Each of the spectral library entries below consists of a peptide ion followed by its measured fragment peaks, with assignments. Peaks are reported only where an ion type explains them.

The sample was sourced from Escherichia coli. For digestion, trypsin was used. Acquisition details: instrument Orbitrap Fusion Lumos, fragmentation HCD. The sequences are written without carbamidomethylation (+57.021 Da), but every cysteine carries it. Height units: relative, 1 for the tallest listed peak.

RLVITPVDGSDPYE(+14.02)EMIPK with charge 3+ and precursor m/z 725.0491
- 169.134 0.053 (int PV-CO)
- 173.056 0.035 (int DG)
- 197.129 0.042 (int PV)
- 213.160 0.025 (int LV)
- 226.156 0.069 (y2-H2O)
- 233.129 0.066 (int PY-CO)
- 242.078 0.064 (int DGS-H2O)
- 244.166 1.000 (y2)
- 260.089 0.046 (int DGS)
- 261.124 0.048 (int PY)
- 283.196 0.053 (b5-H2O++)
- 312.157 0.165 (int PVD)
- 331.723 0.160 (b6-H2O++)
- 340.728 0.077 (b6++)
- 357.251 0.130 (y3)
- 369.178 0.034 (int PVDG)
- 369.262 0.062 (b3)
- 375.116 0.131 (int DGSD)
- 390.262 0.071 (b7++)
- 404.150 0.027 (int E(+14.02)EM)
- 404.183 0.035 (int PYE(+14.02))
- 413.205 0.033 (int TPVD)
- 447.776 0.031 (b8++)
- 454.352 0.024 (a4)
- 476.287 0.100 (b9++)
- 482.347 0.234 (b4)
- 488.292 0.058 (y4)
- 510.759 0.909 (y8++)
- 510.797 0.028 (b10-H2O++)
- 519.803 0.083 (b10++)
- 533.227 0.071 (int PYE(+14.02)E)
- 555.400 0.029 (a5)
- 565.384 0.200 (b5-H2O)
- 568.273 0.113 (y9++)
- 568.311 0.077 (b11-H2O++)
- 571.238 0.189 (int PVDGSD)
- 577.317 0.163 (b11++)
- 583.395 0.819 (b5)
- 617.336 0.094 (y5)
- 625.843 0.053 (b12++)
- 640.300 0.037 (y11++)
- 664.268 0.121 (int PYE(+14.02)EM)
- 697.814 0.057 (y12++)
- 707.375 0.030 (b13++)
- 719.045 0.137 (p-H2O+++)
- 719.380 0.236 (p-NH3+++)
- 751.522 0.076 (a7)
- 760.394 0.142 (y6)
- 777.352 0.139 (int PYE(+14.02)EMI)
- 778.905 0.057 (b14++)
- 779.517 0.463 (b7)
- 795.875 0.084 (y14++)
- 796.376 0.093 (y14++ 13C)
- 834.422 0.029 (b15-H2O++)
- 843.426 0.186 (b15++)
- 846.399 0.022 (y15++)
- 894.544 0.268 (b8)
- 900.442 0.031 (b16-NH3++)
- 908.946 0.223 (b16++)
- 923.458 0.145 (y7)
- 951.566 0.118 (b9)
- 956.483 0.049 (b17-H2O++)
- 956.984 0.064 (b17-NH3++)
- 965.488 0.328 (b17++)
- 965.990 0.432 (b17++ 13C)
- 1020.511 0.987 (y8)
- 1038.598 0.139 (b10)
- 1135.537 0.199 (y9)
- 1135.615 0.082 (b11-H2O)
- 1153.625 0.667 (b11)
- 1222.570 0.055 (y10)
- 1279.591 0.083 (y11)
- 1376.608 0.030 (y12-H2O)
- 1394.618 0.202 (y12)
- 1413.743 0.034 (b13)
Match probability: 0.90

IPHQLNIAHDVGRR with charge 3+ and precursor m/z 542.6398
- 175.119 0.039 (y1)
- 183.150 0.028 (a2)
- 211.145 0.024 (b2)
- 244.159 0.047 (y4++)
- 348.204 0.021 (b3)
- 370.203 0.024 (y6++)
- 472.594 1.000 (y12+++)
- 487.312 0.027 (y4)
- 504.945 0.505 (y13+++)
- 519.285 0.017 (y9++)
- 536.636 0.061 (p-H2O+++)
- 567.313 0.013 (y10-NH3++)
- 575.828 0.088 (y10++)
- 630.851 0.015 (y11-H2O++)
- 631.345 0.038 (y11-NH3++)
- 639.857 0.211 (y11++)
- 708.387 0.243 (y12++)
- 739.399 0.011 (y6)
- 748.407 0.012 (y13-NH3++)
- 756.914 0.076 (y13++)
- 1139.599 0.016 (b10)
Match probability: 0.99